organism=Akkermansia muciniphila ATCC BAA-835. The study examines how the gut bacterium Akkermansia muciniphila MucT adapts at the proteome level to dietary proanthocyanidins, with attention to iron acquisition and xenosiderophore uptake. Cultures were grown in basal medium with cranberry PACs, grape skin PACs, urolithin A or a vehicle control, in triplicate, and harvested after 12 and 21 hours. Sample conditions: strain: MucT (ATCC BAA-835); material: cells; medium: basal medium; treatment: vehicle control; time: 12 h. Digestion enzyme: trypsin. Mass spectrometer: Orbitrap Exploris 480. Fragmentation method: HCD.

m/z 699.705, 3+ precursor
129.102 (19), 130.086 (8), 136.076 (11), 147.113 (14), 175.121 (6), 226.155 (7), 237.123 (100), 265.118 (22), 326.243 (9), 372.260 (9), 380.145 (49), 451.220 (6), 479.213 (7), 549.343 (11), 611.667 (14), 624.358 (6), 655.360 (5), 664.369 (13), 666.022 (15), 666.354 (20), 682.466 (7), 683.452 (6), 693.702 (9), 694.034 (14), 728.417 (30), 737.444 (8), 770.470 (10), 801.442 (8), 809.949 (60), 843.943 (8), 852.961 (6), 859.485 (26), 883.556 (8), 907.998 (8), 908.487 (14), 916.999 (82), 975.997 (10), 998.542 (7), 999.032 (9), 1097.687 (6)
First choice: TYDVYKDDTLLNRQPKK
Confidence: very strong
Modifications: none; Chemical formula: C93H149N25O30; Calculated monoisotopic mass: 2096.0902 Da; Matched intensity: 90%; Cleavages seen: 11 of 16; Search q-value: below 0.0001; Protein match: ErfK/YbiS/YcfS/YnhG family protein (Amuc_0820, B2UQB8); Observed mass: 2096.093 Da
Fragment ions:
- 129.102: y1-H2O
- 130.086: y1-NH3
- 136.076: immonium Y
- 147.113: y1
- 226.155: int(PK)
- 237.123: a2
- 265.118: b2
- 372.260: y3
- 380.145: b3
- 451.220: a4
- 479.213: b4
- 549.343: y9²⁺
- 611.667: y15³⁺
- 655.360: y11-H2O²⁺
- 664.369: y11²⁺
- 666.022: y16³⁺
- 666.354: y16³⁺ M+1
- 693.702: prec-H2O³⁺
- 694.034: prec-NH3³⁺
- 728.417: y12²⁺
- 770.470: y6
- 801.442: y13-NH3²⁺
- 809.949: y13²⁺
- 859.485: y14²⁺
- 883.556: y7
- 907.998: y15-H2O²⁺
- 908.487: y15-NH3²⁺
- 916.999: y15²⁺
- 975.997: b16²⁺
- 1097.687: y9